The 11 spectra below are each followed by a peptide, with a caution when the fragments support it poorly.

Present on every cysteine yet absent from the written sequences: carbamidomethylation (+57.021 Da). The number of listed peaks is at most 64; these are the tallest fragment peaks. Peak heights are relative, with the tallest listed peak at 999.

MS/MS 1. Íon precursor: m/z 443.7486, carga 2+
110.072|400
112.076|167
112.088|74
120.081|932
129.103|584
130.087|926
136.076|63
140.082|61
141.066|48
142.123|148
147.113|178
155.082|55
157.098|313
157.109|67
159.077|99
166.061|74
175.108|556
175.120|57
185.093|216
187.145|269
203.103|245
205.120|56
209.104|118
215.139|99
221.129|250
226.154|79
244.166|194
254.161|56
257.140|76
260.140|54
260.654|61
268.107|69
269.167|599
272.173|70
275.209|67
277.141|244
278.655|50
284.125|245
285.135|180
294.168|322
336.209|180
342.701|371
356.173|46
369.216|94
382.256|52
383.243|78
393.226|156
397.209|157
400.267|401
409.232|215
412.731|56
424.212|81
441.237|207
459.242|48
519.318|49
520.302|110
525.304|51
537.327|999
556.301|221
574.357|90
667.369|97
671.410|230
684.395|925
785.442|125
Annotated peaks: y4+ (537.33), immonium F (120.08), y1-NH3+ (130.09), y5+ (684.40), y4++ (269.17), y1-H2O+ (129.10), a2+ (175.11), y3+ (400.27), immonium H (110.07), y5++ (342.70), internal HR (294.17), b2+ (203.10), b2-H2O+ (185.09), internal FHR (441.24), y2+ (244.17), internal FH (285.14), y1+ (147.11), y6++ (393.23), y6+ (785.44), y4-NH3+ (520.30), y5-NH3+ (667.37), y2-H2O+ (226.15), y3-NH3+ (383.24), internal FH-CO (257.14), immonium R-NH3 (112.09), y4-NH3++ (260.65), internal RP (254.16), y3-H2O+ (382.26), y4-H2O+ (519.32)
Leading candidate: TTFHRPK, 0.99
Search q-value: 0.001

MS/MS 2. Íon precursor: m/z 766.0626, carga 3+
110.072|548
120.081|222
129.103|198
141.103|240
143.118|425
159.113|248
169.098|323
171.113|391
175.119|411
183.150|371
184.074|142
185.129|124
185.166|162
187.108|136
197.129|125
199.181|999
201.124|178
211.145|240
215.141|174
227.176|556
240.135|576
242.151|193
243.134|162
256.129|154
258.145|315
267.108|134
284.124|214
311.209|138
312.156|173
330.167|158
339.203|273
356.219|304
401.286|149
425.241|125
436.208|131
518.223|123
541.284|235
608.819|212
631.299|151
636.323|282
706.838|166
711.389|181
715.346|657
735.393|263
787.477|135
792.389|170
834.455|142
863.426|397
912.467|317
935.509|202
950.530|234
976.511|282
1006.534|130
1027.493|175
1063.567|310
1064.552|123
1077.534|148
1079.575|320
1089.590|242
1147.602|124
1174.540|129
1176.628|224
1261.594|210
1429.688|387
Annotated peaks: y14++ (715.35), b3-H2O+ (240.14), immonium H (110.07), a2+ (143.12), y1+ (175.12), b2+ (171.11), y14+ (1429.69), y9+ (912.47), b3+ (258.15), b4-H2O+ (339.20), y5+ (541.28), immonium F (120.08), internal DAP (284.12), y12+ (1261.59), y7+ (711.39), y10+ (1027.49), y14-NH3++ (706.84), internal PAS (256.13), y12++ (631.30), internal PASFD (518.22)
Leading candidate: GLSVLDAPLPASFDSNGISHAAR picked at isotope +1, 0.90
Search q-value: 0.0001

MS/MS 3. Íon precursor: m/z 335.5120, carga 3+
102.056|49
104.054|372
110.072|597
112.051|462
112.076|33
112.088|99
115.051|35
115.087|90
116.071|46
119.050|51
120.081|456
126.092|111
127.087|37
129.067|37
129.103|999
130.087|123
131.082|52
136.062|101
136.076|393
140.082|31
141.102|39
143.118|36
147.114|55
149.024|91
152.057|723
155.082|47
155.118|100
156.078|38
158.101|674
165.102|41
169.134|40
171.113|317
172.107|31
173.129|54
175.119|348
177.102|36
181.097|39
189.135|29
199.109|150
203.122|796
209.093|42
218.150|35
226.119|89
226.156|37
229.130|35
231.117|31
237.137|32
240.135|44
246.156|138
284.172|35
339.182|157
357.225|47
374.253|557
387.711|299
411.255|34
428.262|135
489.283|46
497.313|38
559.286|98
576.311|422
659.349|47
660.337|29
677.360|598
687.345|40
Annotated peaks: a2+ (203.12), y6+ (677.36), y3+ (374.25), y5+ (576.31), immonium M (104.05), y7++ (387.71), y6++ (339.18), y2+ (246.16), y5-NH3+ (559.29), y3-NH3+ (357.23), y6-H2O+ (659.35), y4+ (489.28), y2-NH3+ (229.13), y1-NH3+ (172.11), b2+ (231.12), y6-NH3+ (660.34), y1+ (189.14)
Leading candidate: MVPTSDKGR(me), 0.85; or another sequence or form, 0.15
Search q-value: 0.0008

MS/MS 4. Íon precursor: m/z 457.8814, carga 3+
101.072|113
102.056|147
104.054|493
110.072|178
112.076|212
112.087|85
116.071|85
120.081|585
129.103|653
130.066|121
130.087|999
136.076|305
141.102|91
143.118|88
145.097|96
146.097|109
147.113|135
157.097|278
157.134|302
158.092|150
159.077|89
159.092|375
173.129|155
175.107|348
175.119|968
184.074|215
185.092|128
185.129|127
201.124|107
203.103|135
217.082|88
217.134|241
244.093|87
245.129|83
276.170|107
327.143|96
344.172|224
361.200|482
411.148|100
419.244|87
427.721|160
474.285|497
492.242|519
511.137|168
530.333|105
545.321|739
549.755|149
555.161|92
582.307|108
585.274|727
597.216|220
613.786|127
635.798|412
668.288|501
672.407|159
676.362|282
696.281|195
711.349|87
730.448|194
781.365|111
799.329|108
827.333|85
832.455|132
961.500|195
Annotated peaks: y1+ (175.12), y4+ (545.32), y10++ (585.27), internal GV-CO (129.10), a7+ (668.29), y3+ (474.29), immonium M (104.05), y2+ (361.20), y11++ (635.80), immonium W (159.09), a2+ (175.11), internal AL-CO (157.13), y5+ (676.36), internal GV (157.10), y2-NH3+ (344.17), b6+ (597.22), b7+ (696.28), y8+ (961.50), y1-NH3+ (158.09), y9++ (549.76), immonium E (102.06), b2+ (203.10), y7+ (832.46), b2-H2O+ (185.09), internal AL (185.13), a8+ (799.33), b4+ (411.15), immonium R-NH3 (112.09), b8+ (827.33)
Leading candidate: TTADEGVMALWR and a sodium ion in place of a proton (+21.982 Da), position not fixed by the fragments, 0.90

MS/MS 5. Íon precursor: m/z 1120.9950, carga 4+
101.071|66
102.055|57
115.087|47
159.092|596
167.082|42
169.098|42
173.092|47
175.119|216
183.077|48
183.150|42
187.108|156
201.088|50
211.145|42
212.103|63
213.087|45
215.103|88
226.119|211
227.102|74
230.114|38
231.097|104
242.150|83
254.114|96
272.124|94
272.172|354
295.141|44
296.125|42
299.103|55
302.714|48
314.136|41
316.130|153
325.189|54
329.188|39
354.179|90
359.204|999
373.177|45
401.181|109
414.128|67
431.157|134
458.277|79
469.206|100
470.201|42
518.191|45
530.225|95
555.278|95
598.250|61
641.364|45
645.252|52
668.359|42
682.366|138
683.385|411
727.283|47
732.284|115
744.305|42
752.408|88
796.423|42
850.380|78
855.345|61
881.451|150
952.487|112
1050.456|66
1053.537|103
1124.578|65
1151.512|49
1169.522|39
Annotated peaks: y3+ (359.20), immonium W (159.09), y6+ (683.39), y2+ (272.17), y1+ (175.12), internal PQ (226.12), a2+ (187.11), internal WE (316.13), y8-H3PO4+ (881.45), internal WED (431.16), b6+ (732.28), y9-H3PO4+ (952.49), b3+ (401.18), internal TE (231.10), y10-H3PO4+ (1053.54), internal PQQD (469.21), internal PESLQ (555.28), b4+ (530.23), internal PQQ (354.18), b2+ (215.10), y7-H3PO4+ (752.41), internal LQ (242.15), y4+ (458.28), y7+ (850.38), internal PE (227.10), immonium Q (101.07), y9+ (1050.46), y11-H3PO4+ (1124.58), internal QT-H2O (212.10), internal PQQDE (598.25), immonium E (102.06), internal PQV (325.19), b5+ (645.25), internal EA (201.09), y10+ (1151.51), internal EA-H2O (183.08), internal AT (173.09), internal TE-H2O (213.09), internal WEDS (518.19), internal SPE-H2O (296.13), internal PESLQL (668.36), internal SPE (314.14), y21-H3PO4++ (1169.52), internal QT (230.11)
Leading candidate: DVWEDSPESLQLQTEVSTPQQDEEQTEEATAES(ph)PQVSPR picked at isotope +1, 0.85; or another sequence or form, 0.15
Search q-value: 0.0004

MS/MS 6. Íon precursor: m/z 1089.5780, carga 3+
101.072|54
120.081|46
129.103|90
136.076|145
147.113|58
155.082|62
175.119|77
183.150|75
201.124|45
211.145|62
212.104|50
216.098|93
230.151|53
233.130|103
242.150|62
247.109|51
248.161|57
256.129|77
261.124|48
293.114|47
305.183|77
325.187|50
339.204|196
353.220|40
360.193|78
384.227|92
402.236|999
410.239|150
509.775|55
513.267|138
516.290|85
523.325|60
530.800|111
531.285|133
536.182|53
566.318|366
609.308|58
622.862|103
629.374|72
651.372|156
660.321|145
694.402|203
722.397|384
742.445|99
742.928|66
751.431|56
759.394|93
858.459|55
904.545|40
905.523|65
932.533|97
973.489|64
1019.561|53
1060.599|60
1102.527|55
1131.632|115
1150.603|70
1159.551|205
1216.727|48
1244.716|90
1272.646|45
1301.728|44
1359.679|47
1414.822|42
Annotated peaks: y4+ (402.24), b7+ (722.40), b11++ (566.32), y11+ (1159.55), a7+ (694.40), internal PIQ (339.20), b13++ (651.37), internal PIQA (410.24), immonium Y (136.08), y6+ (660.32), y5-H2O+ (513.27), y5+ (531.29), b11+ (1131.63), b10++ (530.80), b12++ (622.86), b9+ (932.53), y7+ (759.39), y4-H2O+ (384.23), y1-H2O+ (129.10), b12+ (1244.72), internal PGT (256.13), y3+ (305.18), internal IP-CO (183.15), y9+ (973.49), internal IQ (242.15), internal IP (211.15), internal PG (155.08), internal PIQAI (523.33), b10+ (1060.60), b6+ (609.31), y1+ (147.11), y2+ (248.16), b15++ (751.43), y8+ (858.46), y10+ (1102.53), immonium Q (101.07), y2-H2O+ (230.15), internal PNI (325.19), internal PN (212.10), a12+ (1216.73), y13+ (1359.68), internal YE (293.11), internal LS (201.12), y12+ (1272.65), b13+ (1301.73), b14+ (1414.82), a9+ (904.55)
Leading candidate: RPGSPNIPIQAIGLSLYESLGEDVVEEPGTK picked at isotope +1, 0.99
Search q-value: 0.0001

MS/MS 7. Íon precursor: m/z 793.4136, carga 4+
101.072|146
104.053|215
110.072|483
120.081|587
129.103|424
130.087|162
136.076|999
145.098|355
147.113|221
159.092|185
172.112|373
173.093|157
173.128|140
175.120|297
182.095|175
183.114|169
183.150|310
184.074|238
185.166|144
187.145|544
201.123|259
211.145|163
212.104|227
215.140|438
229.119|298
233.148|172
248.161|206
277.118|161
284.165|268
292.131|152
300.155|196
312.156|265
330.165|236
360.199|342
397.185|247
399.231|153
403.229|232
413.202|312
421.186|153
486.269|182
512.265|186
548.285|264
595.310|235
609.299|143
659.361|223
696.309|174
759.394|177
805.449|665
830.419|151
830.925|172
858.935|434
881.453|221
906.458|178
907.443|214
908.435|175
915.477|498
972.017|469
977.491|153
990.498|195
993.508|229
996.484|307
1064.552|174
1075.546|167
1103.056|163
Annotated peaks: immonium Y (136.08), y7+ (805.45), immonium F (120.08), b17++ (915.48), b18++ (972.02), b16++ (858.94), y1-H2O+ (129.10), internal PISD (413.20), y5+ (595.31), y7++ (403.23), y9+ (993.51), y1+ (147.11), immonium M (104.05), b17-H2O++ (906.46), y10+ (1064.55), y1-NH3+ (130.09), internal YAG (292.13), immonium Q (101.07)
Leading candidate: KPAAFISTISDDRGQELLYAGMPISDVFK picked at isotope +1, 0.90
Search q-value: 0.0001

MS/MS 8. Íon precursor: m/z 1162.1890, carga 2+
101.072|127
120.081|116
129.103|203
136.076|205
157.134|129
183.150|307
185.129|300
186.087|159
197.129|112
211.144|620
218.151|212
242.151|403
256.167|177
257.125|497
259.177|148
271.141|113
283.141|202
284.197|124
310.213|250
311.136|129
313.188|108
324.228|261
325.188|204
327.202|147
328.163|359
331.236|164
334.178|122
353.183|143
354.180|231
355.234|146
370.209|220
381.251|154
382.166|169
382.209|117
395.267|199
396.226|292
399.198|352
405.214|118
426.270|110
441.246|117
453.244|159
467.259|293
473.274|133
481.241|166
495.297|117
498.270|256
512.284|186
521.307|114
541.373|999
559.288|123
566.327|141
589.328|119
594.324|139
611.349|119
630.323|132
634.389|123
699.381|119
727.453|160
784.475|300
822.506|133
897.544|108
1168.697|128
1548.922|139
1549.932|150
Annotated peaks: y5+ (541.37), internal AGQ (257.13), b3+ (242.15), internal AGQA (328.16), y7+ (784.48), b2+ (185.13), internal PLI (324.23), internal PLV (310.21), b4+ (370.21), y2+ (218.15), immonium Y (136.08), y1-H2O+ (129.10), internal PLIA (395.27), b6+ (512.28), y3+ (331.24), y6+ (727.45), internal PLVA (381.25), b4-NH3+ (353.18), b7-NH3+ (594.32), internal VYPL (473.27), a2+ (157.13), immonium Q (101.07), internal LVA (284.20), internal AVY (334.18), b7+ (611.35), internal AAVY (405.21), b5+ (441.25), internal QAA (271.14)
Leading candidate: LAGQAAVYPLVAGTLLGWPLIAK picked at isotope +1, 0.99
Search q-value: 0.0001

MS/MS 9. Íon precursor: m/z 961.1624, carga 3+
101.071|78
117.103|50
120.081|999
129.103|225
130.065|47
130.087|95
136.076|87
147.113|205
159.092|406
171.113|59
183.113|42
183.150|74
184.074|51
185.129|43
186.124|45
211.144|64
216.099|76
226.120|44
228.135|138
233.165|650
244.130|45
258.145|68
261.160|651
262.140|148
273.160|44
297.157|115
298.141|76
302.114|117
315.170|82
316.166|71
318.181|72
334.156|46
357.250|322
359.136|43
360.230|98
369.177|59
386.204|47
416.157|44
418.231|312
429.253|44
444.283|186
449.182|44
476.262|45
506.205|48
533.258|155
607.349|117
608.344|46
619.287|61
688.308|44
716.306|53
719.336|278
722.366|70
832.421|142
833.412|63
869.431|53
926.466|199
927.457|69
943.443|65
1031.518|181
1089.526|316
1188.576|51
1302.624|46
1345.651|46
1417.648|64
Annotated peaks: immonium F (120.08), b2+ (261.16), a2+ (233.17), immonium W (159.09), y4+ (418.23), y6+ (719.34), y1-H2O+ (129.10), y1+ (147.11), y9+ (1031.52), y5+ (533.26), y2+ (262.14), y7+ (832.42), internal VQ (228.14), internal WD (302.11), b3+ (360.23), y1-NH3+ (130.09), immonium Q (101.07), internal QS (216.10), internal KE (258.15), internal VA (171.11), internal QSVA (386.20), y2-H2O+ (244.13), internal AI (185.13), internal WDG (359.14)
Leading candidate: FLVQSVAITGDKEFTNVAQIWDGVDK picked at isotope +1, 0.70; or FLVQSVAITGDKEFTN(deam)VAQIWDGVDK, 0.15; or FLVQ(deam)SVAITGDKEFTNVAQIWDGVDK, 0.05
Deamidation and a 13C precursor both add about 1 Da.

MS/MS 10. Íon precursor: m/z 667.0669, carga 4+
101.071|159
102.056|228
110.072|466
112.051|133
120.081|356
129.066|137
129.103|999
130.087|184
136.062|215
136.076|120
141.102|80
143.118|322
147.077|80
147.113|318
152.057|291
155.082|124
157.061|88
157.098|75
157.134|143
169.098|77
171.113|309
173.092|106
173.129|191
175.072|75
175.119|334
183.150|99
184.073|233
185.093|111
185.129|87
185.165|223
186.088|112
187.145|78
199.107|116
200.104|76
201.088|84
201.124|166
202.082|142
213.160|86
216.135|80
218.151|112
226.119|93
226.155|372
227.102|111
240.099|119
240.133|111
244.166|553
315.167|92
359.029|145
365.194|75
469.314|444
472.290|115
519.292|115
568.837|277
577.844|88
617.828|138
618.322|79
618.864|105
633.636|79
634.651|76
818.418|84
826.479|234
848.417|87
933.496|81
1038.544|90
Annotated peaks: y1-H2O+ (129.10), y2+ (244.17), y4+ (469.31), y2-H2O+ (226.16), a2+ (143.12), y1+ (147.11), b2+ (171.11), immonium E (102.06), y1-NH3+ (130.09), y9+ (1038.54)
Leading candidate: VANSIVSKEPADM(ox)ST(ph)PELDDPKPK picked at isotope +1, 0.20; or VANS(ph)IVSKEPADM(ox)STPELDDPKPK picked at isotope +1, 0.15; or VANSIVSKEPADM(ox)S(ph)TPELDDPKPK picked at isotope +1, 0.10; or VANSIVS(ph)KEPADM(ox)STPELDDPKPK picked at isotope +1, 0.10; or another sequence or form, 0.45
These differ only in where the modification sits.

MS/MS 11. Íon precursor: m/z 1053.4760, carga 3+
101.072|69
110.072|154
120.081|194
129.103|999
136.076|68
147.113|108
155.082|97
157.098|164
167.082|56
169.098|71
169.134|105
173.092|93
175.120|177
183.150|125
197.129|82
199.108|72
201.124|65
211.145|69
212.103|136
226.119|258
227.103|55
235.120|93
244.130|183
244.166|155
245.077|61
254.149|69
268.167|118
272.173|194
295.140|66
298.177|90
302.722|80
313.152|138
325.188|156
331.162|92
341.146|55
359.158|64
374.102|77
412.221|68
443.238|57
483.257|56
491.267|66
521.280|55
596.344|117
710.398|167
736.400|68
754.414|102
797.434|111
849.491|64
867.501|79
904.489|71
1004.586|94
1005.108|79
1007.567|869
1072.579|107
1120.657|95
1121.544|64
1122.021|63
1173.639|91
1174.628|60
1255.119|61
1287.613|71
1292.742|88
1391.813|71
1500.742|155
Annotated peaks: a2+ (129.10), b3-H2O+ (226.12), immonium F (120.08), y2+ (272.17), b3+ (244.13), y1+ (175.12), b2+ (157.10), y14+ (1500.74), immonium H (110.07), internal PVA (268.17), y10+ (1072.58), b8+ (754.41), a4+ (331.16), y11+ (1173.64), y8+ (904.49), b8-H2O+ (736.40), b4+ (359.16), b4-H2O+ (341.15)
Leading candidate: GVSDKPVAPEEM(ox)S(ph)PHPDDTPAPLFSTSPR picked at isotope +1, 0.85; or another sequence or form, 0.15
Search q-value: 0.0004

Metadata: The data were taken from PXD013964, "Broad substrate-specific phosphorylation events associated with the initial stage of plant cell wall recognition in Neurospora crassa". The sample was prepared from Neurospora crassa. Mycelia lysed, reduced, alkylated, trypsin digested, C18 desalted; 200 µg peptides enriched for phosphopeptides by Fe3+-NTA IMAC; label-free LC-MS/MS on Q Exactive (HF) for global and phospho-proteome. Digestion: trypsin.